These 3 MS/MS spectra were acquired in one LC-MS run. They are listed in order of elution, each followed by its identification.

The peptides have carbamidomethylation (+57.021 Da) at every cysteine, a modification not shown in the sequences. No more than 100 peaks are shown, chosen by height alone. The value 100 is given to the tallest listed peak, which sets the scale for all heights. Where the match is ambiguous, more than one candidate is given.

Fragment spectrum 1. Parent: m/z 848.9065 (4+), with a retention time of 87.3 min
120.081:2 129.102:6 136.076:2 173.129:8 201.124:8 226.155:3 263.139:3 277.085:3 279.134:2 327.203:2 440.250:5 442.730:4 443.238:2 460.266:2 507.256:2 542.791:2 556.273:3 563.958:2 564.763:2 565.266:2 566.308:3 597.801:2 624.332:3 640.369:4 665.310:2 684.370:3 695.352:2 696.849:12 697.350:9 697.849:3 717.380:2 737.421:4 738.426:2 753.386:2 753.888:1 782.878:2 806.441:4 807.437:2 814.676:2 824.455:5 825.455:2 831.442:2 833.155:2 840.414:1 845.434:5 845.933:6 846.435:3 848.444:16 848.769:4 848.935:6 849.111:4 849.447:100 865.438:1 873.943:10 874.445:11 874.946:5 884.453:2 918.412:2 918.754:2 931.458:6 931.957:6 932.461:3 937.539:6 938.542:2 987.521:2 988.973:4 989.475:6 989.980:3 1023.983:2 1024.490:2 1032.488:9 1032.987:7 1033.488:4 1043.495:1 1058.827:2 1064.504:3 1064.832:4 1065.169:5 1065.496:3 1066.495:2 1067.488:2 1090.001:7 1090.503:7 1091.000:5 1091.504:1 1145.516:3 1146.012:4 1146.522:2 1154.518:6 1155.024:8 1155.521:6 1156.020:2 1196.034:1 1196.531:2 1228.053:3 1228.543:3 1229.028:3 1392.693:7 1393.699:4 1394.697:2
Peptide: LSPKVDPSLM(ox)EDSDDGPSLPTKQNEEFRPF selected as M+1 [very high, 99%]
Backbone bonds with an ion: 18 of 29
Measured neutral mass: 3391.597 Da (M+1 peak)
Residues the ladder does not order: L1-S2, P3-D6, P17-S18, P20-T21, K22-E25, F27-R28, P29-F30
Interpreted peaks: 263.139 -> y2; 566.308 -> y4; 695.352 -> y5; 597.801 -> y9^2; 1392.693 -> y11; 696.849 -> y11^2; 753.386 -> y12^2; 845.434 -> y14^2; 563.958 -> y14^3; 873.943 -> y15^2; 931.458 -> y16^2; 988.973 -> y17^2; 1032.488 -> y18^2; 1090.001 -> y19^2; 1154.518 -> y20^2; 1228.053 -> y21^2; 1064.504 -> y28^3; 201.124 -> b2; 640.369 -> b6; 737.421 -> b7; 824.455 -> b8; 937.539 -> b9; 542.791 -> b10^2; 865.438 -> y15-17^2; 1145.516 -> y20-18^2; 1196.034 -> y21-64^2; 806.441 -> b8-18; 460.266 -> b9-18^2; 173.129 -> a2; 226.155 -> internal PK; 277.085 -> internal M(ox)E; 327.203 -> internal PTK; 440.250 -> internal PKVD; 624.332 -> internal PKVDPS; 120.081 -> immonium F; 697.350 -> y11^2 13C; 697.849 -> y11^2 13C2; 738.426 -> b7 13C; 753.888 -> y12^2 13C; 825.455 -> b8 13C; 845.933 -> y14^2 13C; 846.435 -> y14^2 13C2; 874.445 -> y15^2 13C; 874.946 -> y15^2 13C2; 931.957 -> y16^2 13C; 932.461 -> y16^2 13C2; 938.542 -> b9 13C; 989.475 -> y17^2 13C; 989.980 -> y17^2 13C2; 1032.987 -> y18^2 13C; 1033.488 -> y18^2 13C2; 1064.832 -> y28^3 13C; 1065.169 -> y28^3 13C2; 1065.496 -> y28^3 13C3; 1090.503 -> y19^2 13C; 1091.000 -> y19^2 13C2; 1091.504 -> y19^2 13C3; 1146.012 -> y20-18^2 13C; 1146.522 -> y20-18^2 13C2; 1155.024 -> y20^2 13C; 1155.521 -> y20^2 13C2; 1156.020 -> y20^2 13C3; 1196.531 -> y21-64^2 13C; 1393.699 -> y11 13C; 1394.697 -> y11 13C2

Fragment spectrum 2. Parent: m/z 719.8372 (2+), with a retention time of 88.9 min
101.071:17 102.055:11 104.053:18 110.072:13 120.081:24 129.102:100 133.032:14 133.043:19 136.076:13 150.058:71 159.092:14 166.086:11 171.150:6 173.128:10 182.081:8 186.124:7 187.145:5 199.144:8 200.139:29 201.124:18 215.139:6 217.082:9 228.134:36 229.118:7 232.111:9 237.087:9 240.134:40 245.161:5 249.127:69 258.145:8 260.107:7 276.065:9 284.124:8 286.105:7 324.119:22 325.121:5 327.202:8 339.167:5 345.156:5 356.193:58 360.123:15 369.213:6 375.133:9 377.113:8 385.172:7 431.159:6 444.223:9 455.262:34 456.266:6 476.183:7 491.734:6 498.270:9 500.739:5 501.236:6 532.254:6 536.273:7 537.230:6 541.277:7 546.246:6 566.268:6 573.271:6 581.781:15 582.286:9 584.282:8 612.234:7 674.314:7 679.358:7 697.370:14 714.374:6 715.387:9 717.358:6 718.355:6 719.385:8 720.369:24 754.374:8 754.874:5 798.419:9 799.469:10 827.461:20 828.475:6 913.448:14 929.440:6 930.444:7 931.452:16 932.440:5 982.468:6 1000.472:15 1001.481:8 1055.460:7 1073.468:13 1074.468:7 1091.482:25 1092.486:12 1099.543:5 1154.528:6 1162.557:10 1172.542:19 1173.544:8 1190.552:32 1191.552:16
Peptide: EKWGTLTDCVVM [very high, 99%]
Backbone bonds with an ion: 6 of 11
Measured neutral mass: 1437.660 Da
Residues the ladder does not order: E1-K2, G4-D8
Interpreted peaks: 150.058 -> y1; 249.127 -> y2; 258.145 -> b2; 444.223 -> b3; 931.452 -> b8; 1091.482 -> b9; 546.246 -> b9^2; 1190.552 -> b10; 240.134 -> b2-18; 584.282 -> b5-18; 697.370 -> b6-18; 798.419 -> b7-18; 913.448 -> b8-18; 1073.468 -> b9-18; 1172.542 -> b10-18; 102.055 -> a1; 1162.557 -> a10; 345.156 -> internal WGT; 375.133 -> internal DCV; 377.113 -> internal TDC; 476.183 -> internal TDCV; 104.053 -> immonium M; 133.043 -> immonium C(cam); 159.092 -> immonium W; 1074.468 -> b9-18 13C; 1092.486 -> b9 13C; 1173.544 -> b10-18 13C; 1191.552 -> b10 13C

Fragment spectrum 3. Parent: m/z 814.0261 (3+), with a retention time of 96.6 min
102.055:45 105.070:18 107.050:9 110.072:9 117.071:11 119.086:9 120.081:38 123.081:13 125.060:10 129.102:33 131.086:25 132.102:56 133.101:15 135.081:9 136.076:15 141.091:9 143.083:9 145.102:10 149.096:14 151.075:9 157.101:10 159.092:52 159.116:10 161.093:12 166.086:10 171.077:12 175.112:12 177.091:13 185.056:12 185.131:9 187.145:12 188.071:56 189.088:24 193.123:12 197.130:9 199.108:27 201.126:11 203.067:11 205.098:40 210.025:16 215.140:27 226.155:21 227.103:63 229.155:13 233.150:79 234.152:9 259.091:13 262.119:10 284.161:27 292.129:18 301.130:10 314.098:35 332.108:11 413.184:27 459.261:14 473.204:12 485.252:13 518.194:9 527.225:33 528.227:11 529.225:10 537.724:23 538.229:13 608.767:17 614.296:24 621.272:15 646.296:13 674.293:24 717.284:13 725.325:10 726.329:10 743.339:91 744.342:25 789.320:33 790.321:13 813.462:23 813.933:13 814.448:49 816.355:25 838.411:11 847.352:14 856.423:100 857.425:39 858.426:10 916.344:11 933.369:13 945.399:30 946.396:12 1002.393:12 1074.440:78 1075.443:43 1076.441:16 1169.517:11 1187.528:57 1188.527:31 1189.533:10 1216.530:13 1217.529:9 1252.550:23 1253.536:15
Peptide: DSEPKCVEELPEWNFDGSSTL selected as M+1 [high, 95%]
Backbone bonds with an ion: 9 of 20
Measured neutral mass: 2439.056 Da (M+1 peak)
Residues the ladder does not order: D1-S2, P4-C6, P11-S19
Interpreted peaks: 132.102 -> y1; 233.150 -> y2; 1252.550 -> y11; 203.067 -> b2; 332.108 -> b3; 717.284 -> b6; 816.355 -> b7; 945.399 -> b8; 473.204 -> b8^2; 1074.440 -> b9; 537.724 -> b9^2; 1187.528 -> b10; 215.140 -> y2-18; 185.056 -> b2-18; 314.098 -> b3-18; 1169.517 -> b10-18; 413.184 -> internal PEW; 485.252 -> internal PKCV; 518.194 -> internal CVEE; 527.225 -> internal PEWN; 614.296 -> internal PKCVE; 674.293 -> internal PEWNF; 743.339 -> internal PKCVEE; 789.320 -> internal PEWNFD; 102.055 -> immonium E; 120.081 -> immonium F; 159.092 -> immonium W; 234.152 -> y2 13C; 528.227 -> internal PEWN 13C; 538.229 -> b9^2 13C; 744.342 -> internal PKCVEE 13C; 790.321 -> internal PEWNFD 13C; 946.396 -> b8 13C; 1075.443 -> b9 13C; 1076.441 -> b9 13C2; 1188.527 -> b10 13C; 1189.533 -> b10 13C2

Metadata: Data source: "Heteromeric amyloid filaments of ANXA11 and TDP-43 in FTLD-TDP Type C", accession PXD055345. Derived from Homo sapiens. Sample details: material: prefrontal cortex, sarkosyl-insoluble filament extract; clinical group: FTLD-TDP type C; extract: sarkosyl-insoluble, chymotrypsin digest; fraction: 3. Protease for the digest: chymotrypsin. Spectra from Q Exactive Plus, fragmentation method HCD.